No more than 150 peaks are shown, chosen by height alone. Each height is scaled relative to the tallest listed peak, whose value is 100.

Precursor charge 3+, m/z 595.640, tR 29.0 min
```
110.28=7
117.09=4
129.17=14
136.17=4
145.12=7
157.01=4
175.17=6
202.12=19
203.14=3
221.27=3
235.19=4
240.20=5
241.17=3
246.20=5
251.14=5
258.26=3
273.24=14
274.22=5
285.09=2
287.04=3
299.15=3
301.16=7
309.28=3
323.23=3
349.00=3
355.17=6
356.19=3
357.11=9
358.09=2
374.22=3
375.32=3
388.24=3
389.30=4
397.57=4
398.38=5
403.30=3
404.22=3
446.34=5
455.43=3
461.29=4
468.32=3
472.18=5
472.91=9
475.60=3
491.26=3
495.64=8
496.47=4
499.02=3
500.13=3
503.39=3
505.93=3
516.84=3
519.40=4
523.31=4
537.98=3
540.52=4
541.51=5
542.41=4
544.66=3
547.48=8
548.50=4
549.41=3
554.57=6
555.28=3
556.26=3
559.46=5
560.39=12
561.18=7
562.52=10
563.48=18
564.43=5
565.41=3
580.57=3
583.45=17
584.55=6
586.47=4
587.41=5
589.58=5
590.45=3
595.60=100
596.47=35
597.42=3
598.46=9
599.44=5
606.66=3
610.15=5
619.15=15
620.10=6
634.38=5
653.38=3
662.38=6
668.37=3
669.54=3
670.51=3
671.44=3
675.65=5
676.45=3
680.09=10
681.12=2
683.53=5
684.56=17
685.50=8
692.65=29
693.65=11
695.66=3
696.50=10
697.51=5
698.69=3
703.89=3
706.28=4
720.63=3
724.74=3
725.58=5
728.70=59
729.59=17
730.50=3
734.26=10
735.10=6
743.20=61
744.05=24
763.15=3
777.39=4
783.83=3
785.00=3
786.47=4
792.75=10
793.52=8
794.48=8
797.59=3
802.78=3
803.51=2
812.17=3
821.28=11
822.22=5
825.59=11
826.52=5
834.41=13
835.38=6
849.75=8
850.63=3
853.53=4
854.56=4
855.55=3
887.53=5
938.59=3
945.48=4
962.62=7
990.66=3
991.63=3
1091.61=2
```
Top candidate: SGGVTFAARPQDHSQKV 99%
Modifications: none | Molecular formula: C76H121N25O25 | Calculated mass: 1783.8965 Da | Matched intensity: 23% | Bonds covered: 13 of 16 | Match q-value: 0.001 | Measured neutral mass: 1783.898 Da
What each peak is: 246.20 = y2+, 461.29 = y4+, 598.46 = y5+, 938.59 = y8+, 583.45 = y10++, 619.15 = y11++, 692.65 = y12++, 743.20 = y13++, 792.75 = y14++, 821.28 = y15++, 849.75 = y16++, 145.12 = b2+, 202.12 = b3+, 301.16 = b4+, 472.91 = b10++, 834.41 = b16++, 825.59 = b16-H2O++, 117.09 = a2+, 357.11 = y6++ or y3-NH3+

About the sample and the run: Proteolysis: trypsin. The measurements used Orbitrap Fusion as the mass spectrometer and HCD for fragmentation. Expect fragment mass errors of up to 0.5 m/z.